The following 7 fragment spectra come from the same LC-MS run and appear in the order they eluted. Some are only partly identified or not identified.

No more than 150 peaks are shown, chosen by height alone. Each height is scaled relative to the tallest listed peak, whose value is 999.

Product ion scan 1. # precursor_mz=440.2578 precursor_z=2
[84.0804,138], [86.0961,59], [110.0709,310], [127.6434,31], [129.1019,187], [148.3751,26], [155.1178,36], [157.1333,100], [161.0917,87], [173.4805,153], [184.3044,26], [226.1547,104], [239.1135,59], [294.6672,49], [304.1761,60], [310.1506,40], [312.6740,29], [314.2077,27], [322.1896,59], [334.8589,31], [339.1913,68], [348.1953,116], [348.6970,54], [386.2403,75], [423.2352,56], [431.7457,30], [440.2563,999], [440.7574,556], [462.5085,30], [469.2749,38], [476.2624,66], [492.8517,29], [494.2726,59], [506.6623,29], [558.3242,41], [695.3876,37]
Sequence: ALHTAPKAA
Conf.: fairly confident, 90%
Other possibilities: none
Modifications: none; Chemical formula: C39H66N12O11; Theoretical neutral mass: 878.4974 Da
Interpreted peaks: 440.26 [precursor++] | 440.76 [precursor++ iso1] | 110.07 [imm(H)] | 84.08 [imm(K-NH3)] | 348.20 [y7++] | 226.15 [PK internal] | 157.13 [a2] | 161.09 [y2] | 386.24 [y4] | 339.19 [y7-H2O++] | 476.26 [b5-H2O] | 304.18 [b3-H2O] | 239.11 [HT internal] | 322.19 [b3] | 86.10 [imm(L/I)] | 494.27 [b5] | 423.24 [b4] | 348.70 [y7++ iso1] | 558.32 [y6] | 310.15 [HTA internal] | 695.39 [y7] | 431.75 [precursor-NH3++]

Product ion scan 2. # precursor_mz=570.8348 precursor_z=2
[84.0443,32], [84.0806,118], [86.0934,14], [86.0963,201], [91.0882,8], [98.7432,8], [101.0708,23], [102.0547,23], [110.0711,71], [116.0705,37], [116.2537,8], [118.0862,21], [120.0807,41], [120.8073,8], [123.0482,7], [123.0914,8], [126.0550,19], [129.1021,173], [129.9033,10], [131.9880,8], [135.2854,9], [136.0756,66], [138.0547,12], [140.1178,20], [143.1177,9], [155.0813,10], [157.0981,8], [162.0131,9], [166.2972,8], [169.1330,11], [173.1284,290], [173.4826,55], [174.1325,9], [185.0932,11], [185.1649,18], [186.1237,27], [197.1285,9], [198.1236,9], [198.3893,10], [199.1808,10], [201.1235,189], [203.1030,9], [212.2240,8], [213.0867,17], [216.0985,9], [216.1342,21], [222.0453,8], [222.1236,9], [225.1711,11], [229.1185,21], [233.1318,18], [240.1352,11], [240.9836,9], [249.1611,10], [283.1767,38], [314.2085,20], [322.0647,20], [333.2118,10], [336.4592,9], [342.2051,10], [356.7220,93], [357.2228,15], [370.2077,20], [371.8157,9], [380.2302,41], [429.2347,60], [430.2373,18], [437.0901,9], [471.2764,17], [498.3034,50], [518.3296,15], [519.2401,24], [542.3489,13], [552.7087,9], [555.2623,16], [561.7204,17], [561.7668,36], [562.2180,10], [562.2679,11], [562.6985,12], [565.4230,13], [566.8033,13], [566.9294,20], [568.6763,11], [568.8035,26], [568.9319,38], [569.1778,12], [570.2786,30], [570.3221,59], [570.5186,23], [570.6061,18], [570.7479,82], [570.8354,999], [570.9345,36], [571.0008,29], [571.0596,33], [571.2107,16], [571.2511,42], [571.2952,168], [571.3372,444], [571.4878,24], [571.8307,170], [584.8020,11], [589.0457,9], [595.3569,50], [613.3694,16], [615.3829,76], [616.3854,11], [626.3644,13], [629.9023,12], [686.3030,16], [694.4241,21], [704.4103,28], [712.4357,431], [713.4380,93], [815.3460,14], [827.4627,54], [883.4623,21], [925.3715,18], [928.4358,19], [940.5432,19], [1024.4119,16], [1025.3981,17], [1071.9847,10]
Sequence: SLLDPPGKSKV
Conf.: fairly confident, 95%
Other possibilities: none
Modifications: none; Chemical formula: C51H89N13O16; Theoretical neutral mass: 1139.6550 Da
Interpreted peaks: 570.84 [precursor++] | 712.44 [y7] | 173.13 [a2] | 86.10 [imm(L/I)] | 201.12 [b2] | 84.08 [imm(K-NH3)] | 356.72 [y7++] | 713.44 [y7 iso1] | 615.38 [y6] | 429.23 [b4] | 827.46 [y8] | 595.36 [PPGKSK internal] | 498.30 [PGKSK internal] | 380.23 [PPGK internal] | 283.18 [PGK internal] | 186.12 [GK internal] | 118.09 [y1] | 229.12 [LD internal] | 216.13 [KS internal] | 694.42 [y7-H2O] | 314.21 [b3] | 370.21 [PGKS internal] | 940.54 [y9] | 430.24 [b4 iso1] | 213.09 [DP internal] | 518.33 [y5] | 357.22 [y7++ iso1] | 185.09 [DP-CO internal] | 616.39 [y6 iso1] | 333.21 [y3] | 342.21 [LLD internal] | 155.08 [PG internal] | 198.12 [KS-H2O internal] | 174.13 [a2 iso1]

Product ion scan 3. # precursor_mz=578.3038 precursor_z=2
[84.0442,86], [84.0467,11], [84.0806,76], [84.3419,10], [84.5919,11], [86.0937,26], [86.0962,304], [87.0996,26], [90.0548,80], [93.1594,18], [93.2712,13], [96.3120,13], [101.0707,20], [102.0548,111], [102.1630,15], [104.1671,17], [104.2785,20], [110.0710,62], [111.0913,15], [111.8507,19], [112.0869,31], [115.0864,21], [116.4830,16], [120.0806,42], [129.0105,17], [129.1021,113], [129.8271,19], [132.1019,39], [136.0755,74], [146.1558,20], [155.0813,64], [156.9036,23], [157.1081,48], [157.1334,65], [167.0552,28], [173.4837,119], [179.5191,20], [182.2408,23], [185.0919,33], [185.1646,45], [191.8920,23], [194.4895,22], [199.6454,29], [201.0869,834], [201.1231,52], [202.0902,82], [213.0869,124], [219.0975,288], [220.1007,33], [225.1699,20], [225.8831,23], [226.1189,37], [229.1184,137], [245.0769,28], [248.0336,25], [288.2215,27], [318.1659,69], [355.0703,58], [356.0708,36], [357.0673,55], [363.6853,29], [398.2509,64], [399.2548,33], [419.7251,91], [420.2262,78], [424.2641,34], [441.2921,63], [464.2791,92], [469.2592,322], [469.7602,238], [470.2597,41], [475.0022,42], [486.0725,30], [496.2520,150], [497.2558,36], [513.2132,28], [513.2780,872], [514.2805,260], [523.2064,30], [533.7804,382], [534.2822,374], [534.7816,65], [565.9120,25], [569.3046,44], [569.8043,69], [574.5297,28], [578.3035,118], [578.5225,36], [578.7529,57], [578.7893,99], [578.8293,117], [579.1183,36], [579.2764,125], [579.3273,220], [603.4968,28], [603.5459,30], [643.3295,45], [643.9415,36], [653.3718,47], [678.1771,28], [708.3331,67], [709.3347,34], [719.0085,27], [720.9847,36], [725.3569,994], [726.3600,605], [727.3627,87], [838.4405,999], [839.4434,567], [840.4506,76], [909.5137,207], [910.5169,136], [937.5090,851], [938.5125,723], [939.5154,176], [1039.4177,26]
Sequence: RQLDPDLVEA
Conf.: fairly confident, 95%
Other possibilities: none
Modifications: none; Chemical formula: C49H82N14O18; Theoretical neutral mass: 1154.5932 Da
Interpreted peaks: 838.44 [b7] | 725.36 [b6] | 513.28 [b4] | 937.51 [b8] | 201.09 [y2-H2O] | 938.51 [b8 iso1] | 726.36 [b6 iso1] | 839.44 [b7 iso1] | 533.78 [b9++] | 534.28 [b9++ iso1] | 469.26 [b8++] | 86.10 [imm(L/I)] | 219.10 [y2] | 514.28 [b4 iso1] | 469.76 [b8++ iso1] | 909.51 [a8] | 939.52 [b8 iso2] | 496.25 [b4-NH3] | 229.12 [LD internal] | 910.52 [a8 iso1] | 213.09 [DP internal] | 578.30 [precursor++] | 102.05 [imm(E)] | 419.73 [b7++] | 727.36 [b6 iso2] | 84.04 [imm(E-H2O)] | 202.09 [y2-H2O iso1] | 90.05 [y1] | 420.23 [b7++ iso1] | 840.45 [b7 iso2] | 318.17 [y3] | 708.33 [b6-NH3] | 534.78 [b9++ iso2] | 398.25 [b3] | 201.12 [LD-CO internal] | 643.33 [y6] | 470.26 [b8++ iso2] | 497.26 [b4-NH3 iso1] | 709.33 [b6-NH3 iso1] | 399.25 [b3 iso1] | 220.10 [y2 iso1] | 185.09 [DP-CO internal] | 112.09 [imm(R-NH3)] | 87.10 [imm(L/I) iso1] | 101.07 [imm(Q)]

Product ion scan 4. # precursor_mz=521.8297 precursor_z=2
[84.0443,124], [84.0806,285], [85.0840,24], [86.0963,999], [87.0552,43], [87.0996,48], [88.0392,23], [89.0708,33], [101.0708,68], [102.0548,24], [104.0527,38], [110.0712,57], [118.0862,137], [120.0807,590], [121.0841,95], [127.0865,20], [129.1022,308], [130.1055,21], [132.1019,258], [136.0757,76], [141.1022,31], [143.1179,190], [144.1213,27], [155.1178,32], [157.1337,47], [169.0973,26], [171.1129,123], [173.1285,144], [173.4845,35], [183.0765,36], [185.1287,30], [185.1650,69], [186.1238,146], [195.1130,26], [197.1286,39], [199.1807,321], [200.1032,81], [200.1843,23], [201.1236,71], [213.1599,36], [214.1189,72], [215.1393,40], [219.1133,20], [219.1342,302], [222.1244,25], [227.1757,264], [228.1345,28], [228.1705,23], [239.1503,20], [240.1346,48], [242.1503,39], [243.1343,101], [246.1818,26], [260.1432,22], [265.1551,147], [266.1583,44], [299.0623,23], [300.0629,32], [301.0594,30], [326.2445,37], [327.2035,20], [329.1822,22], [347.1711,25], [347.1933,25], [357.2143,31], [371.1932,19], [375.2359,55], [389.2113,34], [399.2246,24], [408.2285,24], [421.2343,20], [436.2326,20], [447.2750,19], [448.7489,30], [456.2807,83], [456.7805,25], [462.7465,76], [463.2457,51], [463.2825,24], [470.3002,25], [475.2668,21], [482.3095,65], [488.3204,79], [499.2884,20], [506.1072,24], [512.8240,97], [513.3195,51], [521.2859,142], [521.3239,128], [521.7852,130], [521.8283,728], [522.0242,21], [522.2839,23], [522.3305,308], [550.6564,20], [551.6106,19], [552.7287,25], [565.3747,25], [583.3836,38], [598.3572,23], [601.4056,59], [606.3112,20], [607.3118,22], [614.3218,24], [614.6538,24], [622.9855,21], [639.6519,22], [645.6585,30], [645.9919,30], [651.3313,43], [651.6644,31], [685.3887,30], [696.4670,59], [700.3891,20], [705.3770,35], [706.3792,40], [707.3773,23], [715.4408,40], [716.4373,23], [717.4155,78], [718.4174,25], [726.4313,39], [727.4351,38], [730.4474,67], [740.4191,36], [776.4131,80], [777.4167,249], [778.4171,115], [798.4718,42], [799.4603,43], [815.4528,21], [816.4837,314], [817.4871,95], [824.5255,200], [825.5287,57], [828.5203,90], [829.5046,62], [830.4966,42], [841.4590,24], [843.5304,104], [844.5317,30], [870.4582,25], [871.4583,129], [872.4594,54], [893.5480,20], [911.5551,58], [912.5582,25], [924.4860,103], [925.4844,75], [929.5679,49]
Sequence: LLVKELQSL
Conf.: fairly confident, 95%
Other possibilities: none
Modifications: none; Chemical formula: C48H87N11O14; Theoretical neutral mass: 1041.6434 Da
Interpreted peaks: 86.10 [imm(L/I)] | 521.83 [precursor++] | 199.18 [a2] | 816.48 [y7] | 522.33 [precursor++ iso1] | 219.13 [y2] | 84.08 [imm(K-NH3)] | 227.18 [b2] | 132.10 [y1] | 824.53 [b7] | 84.04 [imm(E-H2O)] | 512.82 [precursor-H2O++] | 817.49 [y7 iso1] | 456.28 [b8++] | 717.42 [y6] | 201.12 [y2-H2O] | 101.07 [imm(Q)] | 696.47 [b6] | 911.56 [b8] | 825.53 [b7 iso1] | 513.32 [precursor-NH3++] | 929.57 [y8] | 87.10 [imm(L/I) iso1] | 799.46 [y7-NH3] | 798.47 [y7-H2O] | 583.38 [b5] | 326.24 [b3] | 357.21 [VKE internal] | 565.37 [b5-H2O] | 456.78 [b8++ iso1] | 912.56 [b8 iso1] | 718.42 [y6 iso1] | 470.30 [LVKE internal] | 347.19 [y3] | 85.08 [imm(K-NH3) iso1] | 102.05 [imm(E)] | 200.18 [a2 iso1] | 329.18 [y3-H2O] | 499.29 [KELQ internal] | 893.55 [b8-H2O] | 700.39 [y6-NH3] | 371.19 [ELQ internal] | 447.28 [b8-H2O++]
Probably co-isolated: AQLELISRL (2+), giving 200.10 [b2] | 375.24 [y3] | 488.32 [y4] | 601.41 [y5] | 730.45 [y6] | 843.53 [y7]

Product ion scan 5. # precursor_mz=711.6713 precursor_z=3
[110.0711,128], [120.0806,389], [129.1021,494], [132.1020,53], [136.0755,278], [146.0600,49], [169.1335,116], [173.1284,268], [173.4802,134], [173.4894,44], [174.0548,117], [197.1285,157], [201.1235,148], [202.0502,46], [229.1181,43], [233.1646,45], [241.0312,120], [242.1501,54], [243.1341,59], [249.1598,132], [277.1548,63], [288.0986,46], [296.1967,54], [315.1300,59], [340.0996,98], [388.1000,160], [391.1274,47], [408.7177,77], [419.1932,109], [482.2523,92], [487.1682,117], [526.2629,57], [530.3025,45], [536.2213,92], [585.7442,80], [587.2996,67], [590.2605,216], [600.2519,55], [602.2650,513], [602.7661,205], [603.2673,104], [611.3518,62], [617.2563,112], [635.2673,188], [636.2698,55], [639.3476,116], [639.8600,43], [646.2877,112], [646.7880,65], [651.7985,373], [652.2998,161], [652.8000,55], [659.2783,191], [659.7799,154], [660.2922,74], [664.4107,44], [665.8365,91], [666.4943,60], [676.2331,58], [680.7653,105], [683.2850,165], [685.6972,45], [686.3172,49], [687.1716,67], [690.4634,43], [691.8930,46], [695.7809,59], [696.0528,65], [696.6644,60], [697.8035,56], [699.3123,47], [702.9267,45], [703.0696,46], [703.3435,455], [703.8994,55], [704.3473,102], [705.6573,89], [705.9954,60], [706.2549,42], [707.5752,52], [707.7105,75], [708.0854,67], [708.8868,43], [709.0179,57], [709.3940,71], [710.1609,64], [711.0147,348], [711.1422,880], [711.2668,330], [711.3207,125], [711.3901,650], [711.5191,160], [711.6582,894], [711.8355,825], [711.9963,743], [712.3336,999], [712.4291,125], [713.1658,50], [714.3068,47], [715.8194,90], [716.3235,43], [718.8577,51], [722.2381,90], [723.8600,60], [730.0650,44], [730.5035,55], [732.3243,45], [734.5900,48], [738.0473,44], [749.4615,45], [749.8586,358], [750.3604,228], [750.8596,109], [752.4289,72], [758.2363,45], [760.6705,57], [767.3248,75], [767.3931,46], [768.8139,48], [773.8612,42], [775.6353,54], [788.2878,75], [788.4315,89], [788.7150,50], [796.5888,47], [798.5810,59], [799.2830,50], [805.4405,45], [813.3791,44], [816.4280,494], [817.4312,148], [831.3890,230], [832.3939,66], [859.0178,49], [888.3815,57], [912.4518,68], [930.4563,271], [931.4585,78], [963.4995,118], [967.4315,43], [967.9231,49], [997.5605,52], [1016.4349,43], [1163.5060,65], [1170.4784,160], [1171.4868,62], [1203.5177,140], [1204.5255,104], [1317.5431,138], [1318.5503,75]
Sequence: no reliable match

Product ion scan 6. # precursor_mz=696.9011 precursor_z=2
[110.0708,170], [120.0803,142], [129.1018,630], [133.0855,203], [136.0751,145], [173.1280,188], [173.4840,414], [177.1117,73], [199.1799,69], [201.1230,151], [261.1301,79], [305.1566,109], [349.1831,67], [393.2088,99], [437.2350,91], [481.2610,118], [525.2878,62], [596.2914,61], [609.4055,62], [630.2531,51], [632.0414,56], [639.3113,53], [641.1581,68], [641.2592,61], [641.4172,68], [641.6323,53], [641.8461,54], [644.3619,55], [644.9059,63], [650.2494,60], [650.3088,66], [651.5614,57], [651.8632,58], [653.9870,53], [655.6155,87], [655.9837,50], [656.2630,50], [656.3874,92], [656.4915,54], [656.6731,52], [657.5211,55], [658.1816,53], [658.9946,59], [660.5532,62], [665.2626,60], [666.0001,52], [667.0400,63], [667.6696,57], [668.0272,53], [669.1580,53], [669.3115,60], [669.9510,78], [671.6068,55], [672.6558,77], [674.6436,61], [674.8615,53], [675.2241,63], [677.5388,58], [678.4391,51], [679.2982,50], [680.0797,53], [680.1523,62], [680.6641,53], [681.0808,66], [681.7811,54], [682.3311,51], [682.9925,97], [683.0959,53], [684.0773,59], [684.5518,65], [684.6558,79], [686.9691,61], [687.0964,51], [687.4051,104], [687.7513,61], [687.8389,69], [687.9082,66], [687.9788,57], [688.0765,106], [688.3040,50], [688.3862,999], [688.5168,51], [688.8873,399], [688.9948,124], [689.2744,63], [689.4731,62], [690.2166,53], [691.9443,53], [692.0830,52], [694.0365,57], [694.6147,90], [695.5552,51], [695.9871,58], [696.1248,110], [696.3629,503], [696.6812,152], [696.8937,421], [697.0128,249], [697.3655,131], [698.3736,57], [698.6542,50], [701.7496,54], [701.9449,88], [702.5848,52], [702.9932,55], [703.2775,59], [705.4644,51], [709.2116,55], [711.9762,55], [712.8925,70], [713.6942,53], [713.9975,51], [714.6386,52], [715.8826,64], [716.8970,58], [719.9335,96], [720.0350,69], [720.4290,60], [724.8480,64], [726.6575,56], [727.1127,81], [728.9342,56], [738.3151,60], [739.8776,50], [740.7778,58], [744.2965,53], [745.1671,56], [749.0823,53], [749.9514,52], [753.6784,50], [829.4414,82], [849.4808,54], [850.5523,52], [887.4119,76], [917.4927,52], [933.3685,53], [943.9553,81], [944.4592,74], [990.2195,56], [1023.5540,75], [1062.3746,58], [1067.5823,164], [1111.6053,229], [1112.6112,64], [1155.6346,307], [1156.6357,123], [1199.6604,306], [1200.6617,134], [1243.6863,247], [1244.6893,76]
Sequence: none found

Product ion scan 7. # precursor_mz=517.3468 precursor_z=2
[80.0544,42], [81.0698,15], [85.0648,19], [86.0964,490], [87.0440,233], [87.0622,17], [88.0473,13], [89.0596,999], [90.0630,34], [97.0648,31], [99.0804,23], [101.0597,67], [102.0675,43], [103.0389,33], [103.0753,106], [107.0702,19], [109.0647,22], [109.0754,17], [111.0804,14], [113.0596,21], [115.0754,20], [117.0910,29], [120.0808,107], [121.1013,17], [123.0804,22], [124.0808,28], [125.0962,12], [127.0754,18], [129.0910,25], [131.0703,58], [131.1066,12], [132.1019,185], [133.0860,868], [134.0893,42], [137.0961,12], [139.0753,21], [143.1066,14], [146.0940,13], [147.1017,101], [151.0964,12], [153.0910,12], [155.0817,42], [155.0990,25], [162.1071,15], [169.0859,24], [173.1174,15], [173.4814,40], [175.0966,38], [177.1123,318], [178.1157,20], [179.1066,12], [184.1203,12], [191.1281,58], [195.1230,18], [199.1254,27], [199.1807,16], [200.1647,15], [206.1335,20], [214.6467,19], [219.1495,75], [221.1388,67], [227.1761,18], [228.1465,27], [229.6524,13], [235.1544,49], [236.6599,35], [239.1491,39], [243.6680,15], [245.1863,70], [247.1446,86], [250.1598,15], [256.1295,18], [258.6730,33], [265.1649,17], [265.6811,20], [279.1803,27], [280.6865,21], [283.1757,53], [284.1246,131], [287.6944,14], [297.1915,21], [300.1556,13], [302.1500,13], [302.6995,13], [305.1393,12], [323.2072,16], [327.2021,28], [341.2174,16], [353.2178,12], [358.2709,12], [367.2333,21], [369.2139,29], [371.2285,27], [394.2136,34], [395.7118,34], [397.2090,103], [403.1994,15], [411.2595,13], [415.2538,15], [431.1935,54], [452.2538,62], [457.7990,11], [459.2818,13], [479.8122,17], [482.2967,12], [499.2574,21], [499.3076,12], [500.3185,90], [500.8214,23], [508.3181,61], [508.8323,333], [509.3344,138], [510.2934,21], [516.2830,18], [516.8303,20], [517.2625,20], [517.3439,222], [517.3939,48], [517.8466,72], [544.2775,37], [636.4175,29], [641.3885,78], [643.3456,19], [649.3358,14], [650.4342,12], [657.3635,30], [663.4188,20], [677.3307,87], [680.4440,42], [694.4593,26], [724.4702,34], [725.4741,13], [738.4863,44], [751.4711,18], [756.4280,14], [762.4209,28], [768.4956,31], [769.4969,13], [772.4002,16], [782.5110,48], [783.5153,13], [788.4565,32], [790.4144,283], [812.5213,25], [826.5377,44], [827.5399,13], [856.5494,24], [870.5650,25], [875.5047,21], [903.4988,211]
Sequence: unassigned
Part of the spectrum fits: FVFPGELLL (2+), giving 132.10 [y1] | 245.19 [y2] | 247.14 [b2] | 358.27 [y3] | 394.21 [b3] | 641.39 [y6] | 677.33 [b6] | 788.46 [y7] | 790.41 [b7] | 903.50 [b8]

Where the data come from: The material is from Homo sapiens. Sample conditions: run type: fraction series; strain: SK-N-MC expressing HLA-A*02:01; material: cells; health: Ewing sarcoma; treatment: interferon gamma; dose: 100 IU/mL; time: 24 h; extract: HLA class I peptides (bb7.2 immunoprecipitation); fraction: 6. No protease was added before measurement. Spectra were acquired by HCD fragmentation; the instrument was Orbitrap Fusion.